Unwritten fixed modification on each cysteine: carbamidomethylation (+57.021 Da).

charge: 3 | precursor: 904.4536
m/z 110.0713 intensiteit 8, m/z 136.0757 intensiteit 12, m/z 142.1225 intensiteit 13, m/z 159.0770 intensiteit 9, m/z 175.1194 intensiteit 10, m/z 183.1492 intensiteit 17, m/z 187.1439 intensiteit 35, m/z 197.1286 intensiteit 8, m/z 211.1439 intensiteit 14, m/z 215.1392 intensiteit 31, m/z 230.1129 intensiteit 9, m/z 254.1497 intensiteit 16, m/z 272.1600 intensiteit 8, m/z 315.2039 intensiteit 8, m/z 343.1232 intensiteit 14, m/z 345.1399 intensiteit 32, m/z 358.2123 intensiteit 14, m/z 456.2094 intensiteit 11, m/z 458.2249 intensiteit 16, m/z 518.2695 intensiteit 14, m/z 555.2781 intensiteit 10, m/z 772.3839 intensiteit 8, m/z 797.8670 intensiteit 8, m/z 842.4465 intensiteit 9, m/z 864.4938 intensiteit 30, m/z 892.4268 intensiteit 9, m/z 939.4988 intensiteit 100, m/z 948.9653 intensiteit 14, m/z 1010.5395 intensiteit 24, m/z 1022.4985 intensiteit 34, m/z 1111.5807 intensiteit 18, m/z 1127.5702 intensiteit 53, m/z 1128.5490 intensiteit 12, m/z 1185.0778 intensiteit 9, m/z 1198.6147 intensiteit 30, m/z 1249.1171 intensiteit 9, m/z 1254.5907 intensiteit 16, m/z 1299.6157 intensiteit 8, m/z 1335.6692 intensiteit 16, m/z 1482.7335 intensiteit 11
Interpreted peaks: y1 +R = 175.1194, y5 = 518.2695, y9 = 842.4465, y10 +P = 939.4988, y11 +A = 1010.5395, y12 +T = 1111.5807, y13 +S = 1198.6147, y14 +H = 1335.6692, y15 +F = 1482.7335, y18²⁺ +DAD = 892.4268, y19²⁺ +I = 948.9653, y20²⁺ +F = 1022.4985, y22²⁺ +PI = 1127.5702, y23²⁺ +D = 1185.0778, y25²⁺ +GA = 1249.1171, y26²⁺ +T = 1299.6157, b2 +IT = 215.1392, b3 +G = 272.1600, b5 +AD = 458.2249, b6 +P = 555.2781, b2-H2O = 197.1286, b3-H2O = 254.1497, a2 = 187.1439, internal TG = 159.0770, internal PI-CO = 183.1492, internal PI = 211.1439, internal QT = 230.1129, internal TGAD = 345.1399, internal PIF = 358.2123, imm. H = 110.0713
Best match: ITGADPIFIDADFHSTAPGGPIGGQTR (99%)
PTMs: none | Chemical formula: C120H183N33O39 | Monoisotopic mass: 2710.3351 Da | Matched intensity: 82% | Cleavages seen: 18 of 26 | Protein match: Surfeit locus protein 1 (Surf1, P09925) | Position in protein: 244-270 | Observed mass: 2710.339 Da | Order not fixed by the main ion series: D10-D12, G19-I22, G23-T26

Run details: This one is from Mus musculus. Proteins were proteolysed with trypsin.